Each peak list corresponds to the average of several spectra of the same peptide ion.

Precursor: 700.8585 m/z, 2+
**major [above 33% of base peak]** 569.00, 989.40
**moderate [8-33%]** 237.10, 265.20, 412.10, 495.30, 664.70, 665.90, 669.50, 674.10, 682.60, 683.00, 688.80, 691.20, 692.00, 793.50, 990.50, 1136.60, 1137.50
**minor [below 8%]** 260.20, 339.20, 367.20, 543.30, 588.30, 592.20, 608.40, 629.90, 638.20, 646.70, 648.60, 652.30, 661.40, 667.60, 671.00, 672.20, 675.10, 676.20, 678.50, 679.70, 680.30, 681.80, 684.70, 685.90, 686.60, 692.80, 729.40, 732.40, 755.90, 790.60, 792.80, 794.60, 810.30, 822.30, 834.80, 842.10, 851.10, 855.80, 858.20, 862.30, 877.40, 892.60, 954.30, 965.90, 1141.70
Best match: TYFPVSYPADIK (confidence 99%)
Formula: C68H97N13O19
Theoretical neutral mass: 1399.7024 Da
Bonds covered: 6 of 11
From protein: Uncharacterized protein PB1E7.11c (SPAPB1E7.11c, Q9C0Z8)
Species: Schizosaccharomyces pombe
Peaks accounted for: [(260.20, "y2"), (543.30, "y5"), (793.50, "y7"), (892.60, "y8"), (989.40, "y9"), (495.30, "y9²⁺"), (1136.60, "y10"), (569.00, "y10²⁺"), (265.20, "b2"), (412.10, "b3"), (608.40, "b5"), (1141.70, "b10"), (237.10, "a2"), (794.60, "y7 isotope"), (990.50, "y9 isotope"), (1137.50, "y10 isotope")]

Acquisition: Taxon: Schizosaccharomyces pombe. Acquired with CID fragmentation. Fragments were measured at unit resolution, so match them within 0.5 m/z.